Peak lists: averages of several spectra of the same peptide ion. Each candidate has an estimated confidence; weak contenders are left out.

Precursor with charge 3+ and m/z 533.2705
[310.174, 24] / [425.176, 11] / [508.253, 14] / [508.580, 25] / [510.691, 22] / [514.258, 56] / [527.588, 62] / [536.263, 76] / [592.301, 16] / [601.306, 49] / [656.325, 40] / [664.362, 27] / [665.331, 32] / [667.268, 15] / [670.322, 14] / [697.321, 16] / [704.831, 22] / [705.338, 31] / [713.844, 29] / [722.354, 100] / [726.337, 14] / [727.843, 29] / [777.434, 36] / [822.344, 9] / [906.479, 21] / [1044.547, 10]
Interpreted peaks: 310.174 y2; 536.263 y4; 664.362 y5; 777.434 y6; 906.479 y7; 601.306 y10(2+); 665.331 y11(2+); 722.354 y12(2+); 514.258 y13(3+); 726.337 b13(2+); 592.301 y10-H2O(2+); 656.325 y11-H2O(2+); 713.844 y12-NH3(2+); 527.588 precursor-NH3(3+); 425.176 GTHE internal
Likeliest peptide: GPNQGTHELKPEYK [0.99]
Share of listed intensity explained: 74% | Cleavages seen: 10 of 13

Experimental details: Derived from Zea mays. Fragmentation used: CID.